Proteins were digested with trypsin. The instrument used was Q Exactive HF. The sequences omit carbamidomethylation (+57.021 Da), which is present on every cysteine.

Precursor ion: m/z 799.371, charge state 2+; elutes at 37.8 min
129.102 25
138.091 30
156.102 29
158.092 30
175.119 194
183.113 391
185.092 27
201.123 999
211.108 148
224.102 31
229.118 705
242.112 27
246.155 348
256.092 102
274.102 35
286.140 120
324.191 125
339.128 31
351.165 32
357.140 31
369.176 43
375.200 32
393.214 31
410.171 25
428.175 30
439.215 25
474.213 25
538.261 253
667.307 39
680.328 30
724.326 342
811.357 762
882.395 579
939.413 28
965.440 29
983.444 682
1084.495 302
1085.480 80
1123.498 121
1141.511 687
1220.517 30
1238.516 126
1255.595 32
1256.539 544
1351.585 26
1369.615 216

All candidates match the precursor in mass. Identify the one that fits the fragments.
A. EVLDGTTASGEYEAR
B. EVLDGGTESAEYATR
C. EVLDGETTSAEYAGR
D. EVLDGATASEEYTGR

Candidate A: EVLDGTTASGEYEAR.

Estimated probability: 0.99
Annotation: 175.119: y1; 246.155: y2; 375.200: y3; 538.261: y4; 667.307: y5; 724.326: y6; 811.357: y7; 882.395: y8; 983.444: y9; 1084.495: y10; 1141.511: y11; 1256.539: y12; 1369.615: y13; 229.118: b2; 158.092: y1-NH3; 965.440: y9-H2O; 1123.498: y11-H2O; 1238.516: y12-H2O; 211.108: b2-H2O; 324.191: b3-H2O; 439.215: b4-H2O; 201.123: a2; 256.092: internal-DGT-H2O; 274.102: internal-DGT; 286.140: internal-LDG